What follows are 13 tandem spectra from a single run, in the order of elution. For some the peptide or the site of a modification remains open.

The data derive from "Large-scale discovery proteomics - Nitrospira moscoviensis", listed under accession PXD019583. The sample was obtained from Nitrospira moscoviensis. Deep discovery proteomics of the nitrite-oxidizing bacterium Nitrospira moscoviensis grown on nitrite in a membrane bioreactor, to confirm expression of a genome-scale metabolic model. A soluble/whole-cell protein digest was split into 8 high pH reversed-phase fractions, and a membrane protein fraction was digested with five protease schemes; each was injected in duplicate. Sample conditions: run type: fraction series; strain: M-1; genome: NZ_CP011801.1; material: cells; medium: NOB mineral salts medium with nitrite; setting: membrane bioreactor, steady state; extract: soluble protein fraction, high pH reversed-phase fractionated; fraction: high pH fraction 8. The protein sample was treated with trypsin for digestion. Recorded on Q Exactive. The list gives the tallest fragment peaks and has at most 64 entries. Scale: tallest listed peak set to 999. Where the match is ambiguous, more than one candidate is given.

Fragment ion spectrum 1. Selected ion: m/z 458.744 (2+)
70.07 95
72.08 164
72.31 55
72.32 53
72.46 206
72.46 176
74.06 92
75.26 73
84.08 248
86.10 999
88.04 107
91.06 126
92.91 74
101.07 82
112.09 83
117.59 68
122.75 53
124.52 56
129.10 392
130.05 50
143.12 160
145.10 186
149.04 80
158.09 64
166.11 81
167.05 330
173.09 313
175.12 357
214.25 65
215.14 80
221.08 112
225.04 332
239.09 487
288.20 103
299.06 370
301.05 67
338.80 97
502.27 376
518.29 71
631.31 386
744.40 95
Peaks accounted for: 86.10: imm L/I | 631.31: y7 | 502.27: y6 | 175.12: y1 | 173.09: b2 | 145.10: a2 | 744.40: y8 | 74.06: a1 | 112.09: imm R-NH3 | 158.09: y1-NH3
Candidate sequences:
1) TAIEGGAAAR (fairly high, 90%)
Mods: none

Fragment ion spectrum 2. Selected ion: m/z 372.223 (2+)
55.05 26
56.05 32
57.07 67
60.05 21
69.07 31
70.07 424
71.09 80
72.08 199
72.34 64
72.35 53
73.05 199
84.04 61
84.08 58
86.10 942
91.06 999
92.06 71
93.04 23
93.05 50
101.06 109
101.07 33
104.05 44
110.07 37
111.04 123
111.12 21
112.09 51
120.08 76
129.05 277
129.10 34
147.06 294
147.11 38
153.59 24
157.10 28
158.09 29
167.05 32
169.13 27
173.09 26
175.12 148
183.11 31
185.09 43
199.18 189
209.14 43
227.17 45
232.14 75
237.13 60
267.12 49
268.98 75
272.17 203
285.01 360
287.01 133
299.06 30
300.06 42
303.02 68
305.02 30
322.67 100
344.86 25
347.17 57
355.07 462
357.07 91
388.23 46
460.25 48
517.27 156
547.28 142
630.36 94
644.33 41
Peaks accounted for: 86.10: imm L/I | 72.08: imm V | 199.18: a2 | 517.27: y5 | 175.12: y1 | 630.36: y6 | 232.14: y2 | 347.17: y3 | 112.09: imm R-NH3 | 227.17: b2 | 158.09: y1-NH3
Candidate sequences:
1) ILVADGR (high, 99%)
Mods: none

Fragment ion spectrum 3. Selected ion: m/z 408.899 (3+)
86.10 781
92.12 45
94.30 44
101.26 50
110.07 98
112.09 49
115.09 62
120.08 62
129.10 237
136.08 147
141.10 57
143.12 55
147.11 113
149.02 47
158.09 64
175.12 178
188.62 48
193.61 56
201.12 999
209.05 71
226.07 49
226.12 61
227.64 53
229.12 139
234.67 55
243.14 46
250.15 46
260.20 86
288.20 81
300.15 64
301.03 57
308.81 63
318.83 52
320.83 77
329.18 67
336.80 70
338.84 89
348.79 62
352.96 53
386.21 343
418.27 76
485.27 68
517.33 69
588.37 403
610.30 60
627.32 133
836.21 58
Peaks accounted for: 86.10: imm L/I | 386.21: y4 | 175.12: y1 | 627.32: b5 | 110.07: imm H | 485.27: y5 | 158.09: y1-NH3 | 120.08: imm F | 610.30: b5-NH3 | 193.61: y4^2+ | 112.09: imm R-NH3 | 243.14: y5^2+
Candidate sequences:
1) KVFDHLVPGGR (fairly high, 90%)
Mods: none

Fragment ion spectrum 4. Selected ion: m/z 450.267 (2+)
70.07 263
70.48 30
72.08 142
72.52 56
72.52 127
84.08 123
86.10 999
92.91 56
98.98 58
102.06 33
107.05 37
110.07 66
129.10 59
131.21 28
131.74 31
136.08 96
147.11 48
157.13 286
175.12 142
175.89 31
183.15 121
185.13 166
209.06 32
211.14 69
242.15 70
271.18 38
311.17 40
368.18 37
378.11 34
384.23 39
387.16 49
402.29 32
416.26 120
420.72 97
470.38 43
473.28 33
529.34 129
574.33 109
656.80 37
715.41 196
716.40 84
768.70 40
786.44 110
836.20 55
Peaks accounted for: 86.10: imm L/I | 157.13: a2 | 715.41: y7 | 185.13: b2 | 175.12: y1 | 529.34: y5 | 416.26: y4 | 786.44: y8 | 242.15: b3 | 271.18: y2-NH3 | 102.06: imm E
Candidate sequences:
1) LAGEIGALR (high, 99%)
Mods: none

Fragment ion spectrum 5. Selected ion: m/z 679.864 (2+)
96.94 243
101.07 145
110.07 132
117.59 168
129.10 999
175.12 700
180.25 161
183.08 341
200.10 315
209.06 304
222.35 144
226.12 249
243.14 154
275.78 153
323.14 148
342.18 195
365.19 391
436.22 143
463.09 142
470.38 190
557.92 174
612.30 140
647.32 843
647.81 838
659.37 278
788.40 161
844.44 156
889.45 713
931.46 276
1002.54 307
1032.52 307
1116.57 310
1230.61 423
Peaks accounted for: 889.45: y7 | 175.12: y1 | 1230.61: y10 | 1116.57: y9 | 1002.54: y8 | 659.37: y5 | 226.12: b2-NH3 | 342.18: int(NNL) | 788.40: y6 | 243.14: b2 | 436.22: y7-H2O^2+
Candidate sequences:
1) KNNLTELELER (high, 99%)
Mods: none

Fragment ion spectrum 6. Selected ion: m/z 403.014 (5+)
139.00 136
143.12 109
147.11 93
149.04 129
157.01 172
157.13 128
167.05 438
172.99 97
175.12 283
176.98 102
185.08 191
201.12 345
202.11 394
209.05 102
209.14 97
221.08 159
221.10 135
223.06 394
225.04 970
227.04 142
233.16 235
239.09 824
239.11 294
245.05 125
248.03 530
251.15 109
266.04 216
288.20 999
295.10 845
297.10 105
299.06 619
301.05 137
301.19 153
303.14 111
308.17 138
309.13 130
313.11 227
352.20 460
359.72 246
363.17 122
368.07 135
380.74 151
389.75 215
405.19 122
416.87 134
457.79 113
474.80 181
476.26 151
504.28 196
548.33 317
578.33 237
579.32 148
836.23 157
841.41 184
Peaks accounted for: 288.20: y2 | 352.20: b3 | 239.11: b2 | 175.12: y1 | 504.28: y4 | 841.41: y7 | 579.32: b5 | 308.17: int(HVA) | 221.10: b2-H2O | 416.87: y11^3+ | 309.13: int(GNH)
Candidate sequences:
1) THLLNAIGNHVAEHTDLR (fairly high, 90%)
Mods: none

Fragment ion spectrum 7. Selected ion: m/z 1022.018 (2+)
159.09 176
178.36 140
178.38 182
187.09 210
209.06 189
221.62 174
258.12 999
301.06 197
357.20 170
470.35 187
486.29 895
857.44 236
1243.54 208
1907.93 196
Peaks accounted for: 258.12: b2 | 486.29: y4 | 857.44: y7 | 159.09: imm W | 357.20: b3
Candidate sequences:
1) AWVTGTAGEITVNEQPLEK (low, 60%)
2) something unlisted (low, 40%)

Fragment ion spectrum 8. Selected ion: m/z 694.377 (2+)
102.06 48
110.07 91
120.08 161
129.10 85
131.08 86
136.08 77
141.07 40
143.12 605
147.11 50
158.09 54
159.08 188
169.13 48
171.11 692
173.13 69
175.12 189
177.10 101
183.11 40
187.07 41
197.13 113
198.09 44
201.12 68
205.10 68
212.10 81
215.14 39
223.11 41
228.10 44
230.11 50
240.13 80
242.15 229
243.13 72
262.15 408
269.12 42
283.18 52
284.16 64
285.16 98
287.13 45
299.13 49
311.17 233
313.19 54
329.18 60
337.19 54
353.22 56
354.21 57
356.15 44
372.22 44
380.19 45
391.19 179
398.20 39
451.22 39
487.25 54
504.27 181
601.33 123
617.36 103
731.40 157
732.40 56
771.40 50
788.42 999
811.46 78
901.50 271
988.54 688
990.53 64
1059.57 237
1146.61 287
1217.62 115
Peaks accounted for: 788.42: y7 | 171.11: b2 | 988.54: y9 | 143.12: a2 | 262.15: y2 | 1146.61: y11 | 901.50: y8 | 1059.57: y10 | 311.17: b4-H2O | 242.15: b3 | 175.12: y1 | 159.08: int(AS) | 504.27: y4 | 391.19: y3 | 731.40: y6 | 617.36: y5 | 285.16: int(IGN) | 131.08: int(AS-CO) | 212.10: int(ASA-H2O) | 243.13: int(LE) | 173.13: int(SI-CO) | 201.12: int(SI) | 329.18: b4 | 158.09: y1-NH3 | 487.25: b6 | 230.11: int(ASA) | 771.40: b9 | 102.06: imm E | 141.07: int(AS-H2O) | 183.11: int(SI-H2O) | 215.14: int(LE-CO)
Candidate sequences:
1) GLASASIGNLLESR (high, 99%)
Mods: none

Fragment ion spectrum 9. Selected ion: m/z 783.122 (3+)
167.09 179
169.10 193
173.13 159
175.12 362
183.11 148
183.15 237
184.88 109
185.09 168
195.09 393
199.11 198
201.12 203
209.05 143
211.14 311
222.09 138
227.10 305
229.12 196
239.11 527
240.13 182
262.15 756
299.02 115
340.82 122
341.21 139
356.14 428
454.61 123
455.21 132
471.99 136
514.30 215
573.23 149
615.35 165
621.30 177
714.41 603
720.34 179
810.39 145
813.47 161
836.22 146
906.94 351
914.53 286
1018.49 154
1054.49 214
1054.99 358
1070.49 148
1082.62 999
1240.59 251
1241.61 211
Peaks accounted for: 1082.62: y10 | 714.41: y6 | 175.12: y1 | 914.53: y8 | 514.30: y4 | 240.13: b2-H2O | 615.35: y5 | 813.47: y7
Candidate sequences:
1) EKKPLSALVADLPATVVTPEIR (fairly high, 90%)
Mods: none

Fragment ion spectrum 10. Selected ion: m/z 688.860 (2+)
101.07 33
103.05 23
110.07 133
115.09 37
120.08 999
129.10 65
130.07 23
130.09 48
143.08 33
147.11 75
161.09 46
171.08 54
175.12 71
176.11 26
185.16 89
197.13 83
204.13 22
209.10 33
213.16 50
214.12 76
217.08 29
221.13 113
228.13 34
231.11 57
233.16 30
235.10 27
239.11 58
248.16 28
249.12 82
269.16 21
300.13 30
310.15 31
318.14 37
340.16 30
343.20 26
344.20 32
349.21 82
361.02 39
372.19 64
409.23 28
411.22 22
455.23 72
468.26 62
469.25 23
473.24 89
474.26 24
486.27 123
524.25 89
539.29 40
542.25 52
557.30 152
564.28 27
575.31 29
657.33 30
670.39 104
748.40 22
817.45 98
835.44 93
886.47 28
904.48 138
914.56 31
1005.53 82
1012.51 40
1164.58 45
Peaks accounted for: 120.08: imm F | 557.30: y5 | 904.48: y8 | 110.07: imm H | 486.27: y4 | 221.13: int(FT-CO) | 670.39: y6 | 817.45: y7 | 473.24: b4 | 197.13: a2 | 349.21: y3 | 249.12: int(FT) | 1005.53: y9 | 147.11: y1 | 455.23: b4-H2O | 129.10: y1-H2O | 372.19: b3 | 468.26: y4-H2O | 239.11: int(HT) | 231.11: int(FT-H2O) | 542.25: b5-H2O | 130.09: y1-NH3 | 539.29: y5-H2O | 101.07: imm Q | 209.10: int(AH) | 344.20: a3 | 310.15: int(AHT) | 340.16: int(HTT) | 248.16: y2 | 409.23: y7^2+ | 235.10: int(SF) | 469.25: int(FIAH)
Candidate sequences:
1) [-17.0265]-QLFTSFIAHTTK (high, 99%)
Mods: cyclisation to pyroglutamate on the N-terminus

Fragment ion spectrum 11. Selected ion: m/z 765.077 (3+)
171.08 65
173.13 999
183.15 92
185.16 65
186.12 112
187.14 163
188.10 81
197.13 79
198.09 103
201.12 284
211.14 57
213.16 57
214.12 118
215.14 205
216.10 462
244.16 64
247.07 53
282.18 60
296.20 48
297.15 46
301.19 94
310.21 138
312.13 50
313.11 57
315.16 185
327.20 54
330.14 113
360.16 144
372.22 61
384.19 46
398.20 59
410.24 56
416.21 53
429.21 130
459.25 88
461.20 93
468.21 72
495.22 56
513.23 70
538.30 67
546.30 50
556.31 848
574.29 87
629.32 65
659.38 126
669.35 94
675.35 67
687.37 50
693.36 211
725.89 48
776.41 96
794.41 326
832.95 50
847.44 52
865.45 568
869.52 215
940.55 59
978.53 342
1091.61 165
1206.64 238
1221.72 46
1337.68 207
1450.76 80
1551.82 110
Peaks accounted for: 173.13: a2 | 556.31: y6 | 865.45: y9 | 216.10: int(NT) | 978.53: y10 | 794.41: y8 | 201.12: b2 | 1206.64: y12 | 693.36: y7 | 1337.68: y13 | 215.14: int(IT) | 315.16: b3 | 1091.61: y11 | 187.14: int(IT-CO) | 360.16: int(LMD) | 429.21: int(NTNV) | 214.12: int(NV) | 330.14: int(NTN) | 186.12: int(NV-CO) | 1551.82: y15 | 198.09: int(NT-H2O) | 776.41: y15^2+ | 301.19: y3 | 669.35: y13^2+ | 461.20: int(TLMD) | 459.25: y5 | 188.10: int(NT-CO) | 1450.76: y14 | 197.13: int(IT-H2O) | 513.23: b5-NH3 | 538.30: y6-H2O | 675.35: y7-H2O | 185.16: int(VI-CO) | 629.32: b6 | 244.16: y2 | 372.22: y4 | 398.20: b4-H2O | 213.16: int(VI) | 327.20: int(NVI) | 416.21: b4 | 247.07: int(MD) | 847.44: y9-H2O | 312.13: int(NTN-H2O) | 832.95: y16^2+ | 725.89: y14^2+ | 297.15: b3-H2O
Candidate sequences:
1) SLNTNVITLMDLLATHPSAGPK (high, 99%)
Mods: none

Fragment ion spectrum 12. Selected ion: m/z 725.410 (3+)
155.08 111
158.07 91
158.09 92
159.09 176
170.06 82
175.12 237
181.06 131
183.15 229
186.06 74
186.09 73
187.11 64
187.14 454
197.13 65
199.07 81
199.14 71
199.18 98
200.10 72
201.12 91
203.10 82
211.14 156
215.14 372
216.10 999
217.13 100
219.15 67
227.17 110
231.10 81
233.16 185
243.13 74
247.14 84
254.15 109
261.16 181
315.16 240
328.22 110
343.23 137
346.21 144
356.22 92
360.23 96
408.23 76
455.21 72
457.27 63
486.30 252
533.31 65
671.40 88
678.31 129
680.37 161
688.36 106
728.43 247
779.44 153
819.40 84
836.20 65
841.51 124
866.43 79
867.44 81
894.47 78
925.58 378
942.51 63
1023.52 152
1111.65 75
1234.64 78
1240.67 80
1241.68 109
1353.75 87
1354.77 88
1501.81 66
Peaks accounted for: 216.10: b2 | 925.58: y8 | 315.16: b3 | 346.21: int(VVF) | 1241.68: y11 isotope | 360.23: int(VFL) | 1353.75: y12 | 199.07: b2-NH3 | 1240.67: y11 | 408.23: int(FLF) | 1111.65: y10
Candidate sequences:
1) SQVVFLFIEADPARLEVLK (fairly high, 90%)
Mods: none

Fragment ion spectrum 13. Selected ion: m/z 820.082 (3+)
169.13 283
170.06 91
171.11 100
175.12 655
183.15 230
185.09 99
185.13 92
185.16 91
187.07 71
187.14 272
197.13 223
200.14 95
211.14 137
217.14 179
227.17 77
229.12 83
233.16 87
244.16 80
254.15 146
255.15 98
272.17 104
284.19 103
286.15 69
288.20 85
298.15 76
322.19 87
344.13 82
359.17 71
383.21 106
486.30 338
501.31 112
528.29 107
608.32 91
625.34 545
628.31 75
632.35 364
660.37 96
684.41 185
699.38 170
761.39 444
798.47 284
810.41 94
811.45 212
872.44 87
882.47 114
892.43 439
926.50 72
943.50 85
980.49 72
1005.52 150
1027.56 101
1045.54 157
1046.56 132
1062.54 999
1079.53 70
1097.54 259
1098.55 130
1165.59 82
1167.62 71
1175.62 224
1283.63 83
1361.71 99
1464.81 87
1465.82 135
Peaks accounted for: 1062.54: y9 | 175.12: y1 | 761.39: y6 | 892.43: y7 | 632.35: y5 | 1097.54: b10 | 1175.62: y10 | 1005.52: y8 | 501.31: y4 | 383.21: int(PVW) | 284.19: int(LGL) | 1361.71: y11 | 288.20: y2 | 1283.63: b11 | 344.13: int(PMD) | 298.15: b2-NH3 | 1079.53: b10-H2O
Candidate sequences:
1) WKGPMDVSPVWLGLMEMNVIR (high, 99%)
Mods: none